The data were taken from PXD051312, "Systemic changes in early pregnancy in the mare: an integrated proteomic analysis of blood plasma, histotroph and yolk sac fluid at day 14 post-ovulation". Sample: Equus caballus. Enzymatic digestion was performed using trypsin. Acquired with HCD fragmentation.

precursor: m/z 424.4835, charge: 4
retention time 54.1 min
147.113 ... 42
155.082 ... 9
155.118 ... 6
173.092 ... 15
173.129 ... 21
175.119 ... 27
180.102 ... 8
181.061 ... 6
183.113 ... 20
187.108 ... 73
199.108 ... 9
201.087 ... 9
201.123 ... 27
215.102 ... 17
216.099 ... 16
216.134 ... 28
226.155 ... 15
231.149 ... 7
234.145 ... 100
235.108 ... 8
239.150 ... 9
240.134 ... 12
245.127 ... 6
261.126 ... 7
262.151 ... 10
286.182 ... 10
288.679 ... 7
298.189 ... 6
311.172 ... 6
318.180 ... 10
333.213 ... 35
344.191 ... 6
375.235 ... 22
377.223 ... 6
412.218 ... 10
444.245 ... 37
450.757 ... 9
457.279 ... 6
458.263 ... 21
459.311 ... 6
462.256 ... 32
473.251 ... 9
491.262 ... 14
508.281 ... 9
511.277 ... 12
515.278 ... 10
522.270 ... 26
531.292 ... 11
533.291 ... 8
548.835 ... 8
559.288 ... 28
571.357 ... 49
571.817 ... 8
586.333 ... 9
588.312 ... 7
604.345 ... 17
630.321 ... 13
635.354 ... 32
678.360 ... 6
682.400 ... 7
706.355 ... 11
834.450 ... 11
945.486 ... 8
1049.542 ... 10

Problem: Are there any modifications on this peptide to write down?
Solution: None to report.

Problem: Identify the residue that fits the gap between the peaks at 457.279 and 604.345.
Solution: The observed gap, 147.066, agrees with the residue mass of phenylalanine (F), 147.068.

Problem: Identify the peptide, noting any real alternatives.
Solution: LSQKFPKADFAEVSK (prob. 0.99)

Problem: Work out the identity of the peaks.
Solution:
y1: 147.113
y2: 234.145
y3: 333.213
y4: 462.256
y5: 533.291
b2: 201.123
b4: 457.279
b5: 604.345
b9²⁺: 508.281
y2-H2O: 216.134
y4-H2O: 444.245
y5-H2O: 515.278
b2-H2O: 183.113
b3-H2O: 311.172
b5-H2O: 586.333
a2: 173.129
int. SQK: 344.191
int. PKAD: 412.218
int. SQKF: 491.262
int. PKADF: 559.288
int. PKADFA: 630.321

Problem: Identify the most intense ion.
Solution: The ion y2 gives the peak at m/z 234.145; it corresponds to the last 2 residues (SK), charge 1+.